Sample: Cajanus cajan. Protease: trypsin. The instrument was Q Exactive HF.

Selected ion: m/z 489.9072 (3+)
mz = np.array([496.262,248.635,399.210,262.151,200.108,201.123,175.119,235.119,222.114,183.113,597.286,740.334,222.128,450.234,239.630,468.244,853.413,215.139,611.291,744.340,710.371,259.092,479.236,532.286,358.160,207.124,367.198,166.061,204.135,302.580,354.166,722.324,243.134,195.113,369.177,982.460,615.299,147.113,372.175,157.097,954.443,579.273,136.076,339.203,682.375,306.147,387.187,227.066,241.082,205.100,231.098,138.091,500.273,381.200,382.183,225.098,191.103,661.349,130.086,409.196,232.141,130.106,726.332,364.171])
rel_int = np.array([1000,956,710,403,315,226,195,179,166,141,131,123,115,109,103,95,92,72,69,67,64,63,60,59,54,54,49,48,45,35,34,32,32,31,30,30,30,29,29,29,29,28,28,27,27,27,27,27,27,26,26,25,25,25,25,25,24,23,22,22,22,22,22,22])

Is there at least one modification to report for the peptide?
No.

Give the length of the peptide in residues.
A total of 12 residues.

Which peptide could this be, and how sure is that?
EVKEELEDPHSR (confidence 99%)

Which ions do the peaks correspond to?
y1: 175.119
y3-H2O++: 191.103
y3++: 200.108
a2: 201.123
internal EL-CO: 215.139
internal HS: 225.098
internal EE-CO: 231.098
b4-NH3++: 235.119
y4-H2O++: 239.630
internal EE-H2O: 241.082
internal EL: 243.134
y4++: 248.635
internal EE: 259.092
y2: 262.151
y5++: 306.147
b3-H2O: 339.203
internal EEL-H2O: 354.166
internal LED: 358.160
internal KEE-H2O: 369.177
internal EEL: 372.175
y3-H2O: 381.200
y3-NH3: 382.183
internal KEE: 387.187
y3: 399.210
b4-H2O: 468.244
y4-NH3: 479.236
y4: 496.262
internal KEEL: 500.273
b5-H2O: 597.286
y5: 611.291
b5: 615.299
b6-H2O: 710.371
y6-H2O: 722.324
y6: 740.334
y7: 853.413
b8-H2O: 954.443
y8: 982.460

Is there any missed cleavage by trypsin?
1, namely after K3.

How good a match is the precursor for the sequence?
Taking 489.9073 as the calculated m/z, the error equals -0.2 ppm.

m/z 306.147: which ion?
The ion y5++ gives the peak at m/z 306.147; it corresponds to the last 5 residues (DPHSR), charge 2+.